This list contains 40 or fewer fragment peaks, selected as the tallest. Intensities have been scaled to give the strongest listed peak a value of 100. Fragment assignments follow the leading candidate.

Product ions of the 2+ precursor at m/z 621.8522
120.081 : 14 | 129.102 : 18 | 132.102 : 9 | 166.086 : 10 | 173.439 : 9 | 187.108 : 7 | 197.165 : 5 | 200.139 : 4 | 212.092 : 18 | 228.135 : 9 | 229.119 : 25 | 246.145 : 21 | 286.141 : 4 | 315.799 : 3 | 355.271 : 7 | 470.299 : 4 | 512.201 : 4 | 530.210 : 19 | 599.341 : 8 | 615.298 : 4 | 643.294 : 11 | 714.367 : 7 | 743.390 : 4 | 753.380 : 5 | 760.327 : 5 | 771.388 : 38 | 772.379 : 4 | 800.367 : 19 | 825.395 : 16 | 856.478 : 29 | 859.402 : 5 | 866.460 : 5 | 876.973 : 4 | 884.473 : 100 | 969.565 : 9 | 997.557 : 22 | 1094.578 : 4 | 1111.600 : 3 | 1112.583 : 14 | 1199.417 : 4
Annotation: 132.102 is y1+ +L, 246.145 is y2+ +N, 355.271 is b3+ +KII, 470.299 is b4+ +D, 599.341 is b5+ +E, 714.367 is b6+ +D, 771.388 is b7+ +G, 884.473 is b8+ +L, 997.557 is b9+ +L, 1111.600 is b10+ +N, 228.135 is y2-H2O+, 229.119 is y2-NH3+, 753.380 is b7-H2O+, 866.460 is b8-H2O+, 1094.578 is b10-NH3+, 743.390 is a7+, 856.478 is a8+, 969.565 is a9+, 286.141 is int(DGL)
Putative IDs: {"KIIDEDGLLNL": "99%"}
Modified residues: none
Theoretical neutral mass: 1241.6867 Da
Mass error: +2.5 ppm
Matched intensity: 62%
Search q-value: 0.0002
Protein match: Replication factor C subunit 1 (RFC1, P35251)
Residues: 468-478
Organism: Homo sapiens
Measured neutral mass: 1241.690 Da
Stretches of unproven order: K1-I3

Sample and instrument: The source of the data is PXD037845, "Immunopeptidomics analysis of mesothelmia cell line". This one is from Homo sapiens. The peptides were not produced by a protease digestion step. The instrument in this experiment was Orbitrap Fusion.